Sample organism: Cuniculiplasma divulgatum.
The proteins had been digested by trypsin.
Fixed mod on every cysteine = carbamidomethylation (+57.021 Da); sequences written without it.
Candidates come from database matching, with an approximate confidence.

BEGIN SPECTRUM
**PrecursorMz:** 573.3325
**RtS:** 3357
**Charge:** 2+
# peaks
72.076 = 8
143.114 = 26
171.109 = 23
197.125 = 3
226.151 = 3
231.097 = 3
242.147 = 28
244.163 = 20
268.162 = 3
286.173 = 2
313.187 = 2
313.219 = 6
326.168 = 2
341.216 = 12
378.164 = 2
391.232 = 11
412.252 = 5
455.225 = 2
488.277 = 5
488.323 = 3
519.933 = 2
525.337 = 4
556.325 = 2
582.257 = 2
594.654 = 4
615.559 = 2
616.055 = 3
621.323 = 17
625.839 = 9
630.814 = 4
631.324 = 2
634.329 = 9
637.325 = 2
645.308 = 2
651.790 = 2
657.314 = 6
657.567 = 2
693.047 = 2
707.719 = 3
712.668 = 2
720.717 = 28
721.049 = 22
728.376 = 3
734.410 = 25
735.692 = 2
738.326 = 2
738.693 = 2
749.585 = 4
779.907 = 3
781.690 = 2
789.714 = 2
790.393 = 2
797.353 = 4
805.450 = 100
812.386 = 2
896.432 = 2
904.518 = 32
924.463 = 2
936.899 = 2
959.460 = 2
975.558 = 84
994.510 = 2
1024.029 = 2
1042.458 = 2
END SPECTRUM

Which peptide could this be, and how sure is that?
AVAVALTEFPK
Probability correct: 99%
Other candidates: none

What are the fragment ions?
244.163 → y2
391.232 → y3
621.323 → y5
734.410 → y6
805.450 → y7
904.518 → y8
975.558 → y9
488.277 → y9++
171.109 → b2
242.147 → b3
341.216 → b4
412.252 → b5
525.337 → b6
231.097 → internal TE
286.173 → internal ALT
378.164 → internal TEF

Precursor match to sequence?
Theoretical m/z = 573.3319, thus error = +1.1 ppm.